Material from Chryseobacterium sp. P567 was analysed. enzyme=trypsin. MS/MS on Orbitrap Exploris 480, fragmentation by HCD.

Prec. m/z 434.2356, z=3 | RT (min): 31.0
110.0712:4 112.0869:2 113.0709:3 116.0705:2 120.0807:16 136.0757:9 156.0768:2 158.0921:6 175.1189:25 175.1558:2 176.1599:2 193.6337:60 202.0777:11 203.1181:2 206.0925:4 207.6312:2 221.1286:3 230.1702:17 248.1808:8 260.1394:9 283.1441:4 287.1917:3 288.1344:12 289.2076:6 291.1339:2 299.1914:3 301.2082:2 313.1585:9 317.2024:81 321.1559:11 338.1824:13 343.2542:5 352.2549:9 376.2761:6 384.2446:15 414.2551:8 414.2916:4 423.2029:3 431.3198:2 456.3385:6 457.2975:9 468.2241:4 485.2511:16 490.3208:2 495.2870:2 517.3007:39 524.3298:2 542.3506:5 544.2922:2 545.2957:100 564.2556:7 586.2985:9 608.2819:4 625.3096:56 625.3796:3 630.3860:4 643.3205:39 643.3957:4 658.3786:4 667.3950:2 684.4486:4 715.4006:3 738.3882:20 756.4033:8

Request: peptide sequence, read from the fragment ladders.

Precursor neutral mass is 1299.685 Da (m/z 434.2356, charge state 3+).

Reading from the C-terminal end, the y series starts at water plus a proton (19.018):
y1 175.1189: +156.1011 = R
y2 338.1824: +163.0635 = Y
y3 485.2511: +147.0687 = F
y4 586.2985: +101.0474 = T
y5 643.3205: +57.0220 = G
y6 756.4033: +113.0828 = L/I
Gap between the last y ion and the whole peptide (MH+): 544.29 = a gap that fits E + W, after taking off the terminal +229.16 (order open)

b fragments, read from the N-terminus, starting with one proton (1.007):
b1 317.2024: +316.1951 = S with the terminal +229.16
b2 414.2551: +97.0527 = P
b3 545.2957: +131.0406 = M
b4 658.3786: +113.0829 = L/I
b5 715.4006: +57.0220 = G

The matching sequence is [+229.1629]-SPMIGTFYR, which has a calculated mass of 1299.685 Da. Caveat: nothing in these steps tells L from I.

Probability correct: 99%
Fragment ions: imm R-NH3 = 112.0869, imm F = 120.0807, imm Y = 136.0757, y1-NH3 = 158.0921, y1 = 175.1189, cleaved tag = 230.1702, a1 = 289.2076, y5-H2O(2+) = 313.1585, b1 = 317.2024, y2-NH3 = 321.1559, y2 = 338.1824, b2 = 414.2551, y3-NH3 = 468.2241, y3 = 485.2511, a3 = 517.3007, b3 = 545.2957, y4 = 586.2985, y5-H2O = 625.3096, a4 = 630.3860, y5 = 643.3205, b4 = 658.3786, b5 = 715.4006, y6-H2O = 738.3882, y6 = 756.4033